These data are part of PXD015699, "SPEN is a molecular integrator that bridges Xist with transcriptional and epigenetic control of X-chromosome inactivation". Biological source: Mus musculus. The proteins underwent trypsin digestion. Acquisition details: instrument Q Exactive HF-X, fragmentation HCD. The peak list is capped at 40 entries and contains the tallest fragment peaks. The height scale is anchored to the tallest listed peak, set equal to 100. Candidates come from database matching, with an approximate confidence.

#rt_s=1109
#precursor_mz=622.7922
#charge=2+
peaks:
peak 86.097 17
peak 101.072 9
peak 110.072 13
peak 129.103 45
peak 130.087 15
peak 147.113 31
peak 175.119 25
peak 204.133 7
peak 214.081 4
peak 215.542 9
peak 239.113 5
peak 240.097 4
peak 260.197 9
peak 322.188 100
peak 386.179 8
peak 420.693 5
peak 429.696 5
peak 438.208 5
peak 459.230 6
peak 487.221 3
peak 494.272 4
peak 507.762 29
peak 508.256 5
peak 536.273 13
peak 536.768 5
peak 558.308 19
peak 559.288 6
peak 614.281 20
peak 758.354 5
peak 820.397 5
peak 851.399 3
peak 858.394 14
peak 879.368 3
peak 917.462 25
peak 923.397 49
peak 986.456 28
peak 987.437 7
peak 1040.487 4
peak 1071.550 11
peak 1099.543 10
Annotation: 175.119 y1; 322.188 y2; 758.354 y6; 386.179 b3; 487.221 b4; 923.397 b8; 459.230 a4; 614.281 p-17^2; 110.072 H immonium
Shortlist: {"NRDTPHSDFR": "85%", "NDRTPHSDFR": "5%"}
Error: +0.4 ppm
Explained intensity: 39%
Backbone bonds with an ion: 4 of 9
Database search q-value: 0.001
Protein match: RNA binding motif protein 6 (Rbm6, S4R1W5)
Species: Mus musculus
Observed mass: 1243.570 Da
Order not shown by the fragments: N1-D3, P5-D8